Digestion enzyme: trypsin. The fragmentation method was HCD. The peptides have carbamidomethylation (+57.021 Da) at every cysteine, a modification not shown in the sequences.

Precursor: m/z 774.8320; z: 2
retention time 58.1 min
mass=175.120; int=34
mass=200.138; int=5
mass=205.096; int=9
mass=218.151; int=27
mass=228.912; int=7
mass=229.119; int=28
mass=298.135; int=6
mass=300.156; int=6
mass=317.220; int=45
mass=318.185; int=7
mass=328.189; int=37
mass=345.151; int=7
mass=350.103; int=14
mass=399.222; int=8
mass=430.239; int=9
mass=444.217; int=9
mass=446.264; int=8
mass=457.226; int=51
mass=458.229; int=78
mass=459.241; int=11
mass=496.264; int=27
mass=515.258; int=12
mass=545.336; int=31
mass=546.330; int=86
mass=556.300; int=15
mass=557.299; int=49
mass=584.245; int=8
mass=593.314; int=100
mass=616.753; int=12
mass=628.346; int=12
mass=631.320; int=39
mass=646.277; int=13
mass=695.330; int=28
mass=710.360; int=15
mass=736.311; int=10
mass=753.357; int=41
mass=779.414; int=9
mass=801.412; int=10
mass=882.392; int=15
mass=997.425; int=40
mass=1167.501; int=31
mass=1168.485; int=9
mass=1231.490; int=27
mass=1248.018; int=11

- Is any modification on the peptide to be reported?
  Yes, specifically oxidation on M5.

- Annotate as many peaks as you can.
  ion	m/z
y1	175.120
y4	496.264
y5	593.314
y6	753.357
y7	882.392
y8	997.425
y10	1231.490
b2	205.096
b3	318.185
y6-NH3	736.311
internal SM(+15.99)D	350.103

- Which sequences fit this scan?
  * FGISM(+15.99)DECPPSHR, near certain, 99%